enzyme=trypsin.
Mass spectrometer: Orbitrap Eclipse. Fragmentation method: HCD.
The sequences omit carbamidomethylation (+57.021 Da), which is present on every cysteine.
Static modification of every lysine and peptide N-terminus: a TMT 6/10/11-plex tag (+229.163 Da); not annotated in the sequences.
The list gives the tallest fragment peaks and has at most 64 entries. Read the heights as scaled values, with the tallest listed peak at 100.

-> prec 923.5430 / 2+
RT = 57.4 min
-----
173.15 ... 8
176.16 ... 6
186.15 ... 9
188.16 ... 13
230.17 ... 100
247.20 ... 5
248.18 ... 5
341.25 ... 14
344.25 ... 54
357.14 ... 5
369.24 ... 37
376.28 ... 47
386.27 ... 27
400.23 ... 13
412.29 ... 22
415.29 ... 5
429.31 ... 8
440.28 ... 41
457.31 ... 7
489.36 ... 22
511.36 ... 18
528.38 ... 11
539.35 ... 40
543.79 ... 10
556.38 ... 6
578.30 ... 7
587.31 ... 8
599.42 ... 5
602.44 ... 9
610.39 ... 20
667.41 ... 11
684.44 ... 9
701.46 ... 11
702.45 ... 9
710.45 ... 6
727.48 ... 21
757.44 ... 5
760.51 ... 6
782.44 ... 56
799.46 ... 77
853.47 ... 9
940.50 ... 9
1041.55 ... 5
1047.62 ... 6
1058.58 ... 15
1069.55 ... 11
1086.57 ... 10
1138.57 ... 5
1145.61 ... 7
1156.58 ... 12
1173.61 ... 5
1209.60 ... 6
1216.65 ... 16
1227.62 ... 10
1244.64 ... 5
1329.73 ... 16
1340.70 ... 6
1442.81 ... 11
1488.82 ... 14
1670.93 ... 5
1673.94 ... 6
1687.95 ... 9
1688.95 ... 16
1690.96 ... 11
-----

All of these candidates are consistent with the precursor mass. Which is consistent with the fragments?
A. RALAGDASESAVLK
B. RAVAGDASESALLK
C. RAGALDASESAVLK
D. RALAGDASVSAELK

Choice B (RAVAGDASESALLK).

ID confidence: 99%
Explained peaks: {"230.17": "intact tag", "799.46": "b6", "782.44": "b6-NH3", "376.28": "y1", "440.28": "b2-NH3", "539.35": "b3-NH3", "386.27": "b1", "489.36": "y2", "610.39": "b4-NH3", "1216.65": "a11", "1058.58": "a9", "1156.58": "b10-NH3", "528.38": "a3", "1442.81": "y13-H2O", "1069.55": "b9-NH3", "667.41": "b5-NH3", "1086.57": "b9", "543.79": "b9++", "1227.62": "b11-NH3", "853.47": "b7-NH3", "684.44": "b5", "602.44": "y3", "940.50": "b8-NH3", "429.31": "a2", "587.31": "b10++", "457.31": "b2", "1145.61": "a10", "578.30": "b10-H2O++", "1047.62": "y8", "1340.70": "b12-NH3", "760.51": "y5", "556.38": "b3", "1173.61": "b10", "1244.64": "b11"}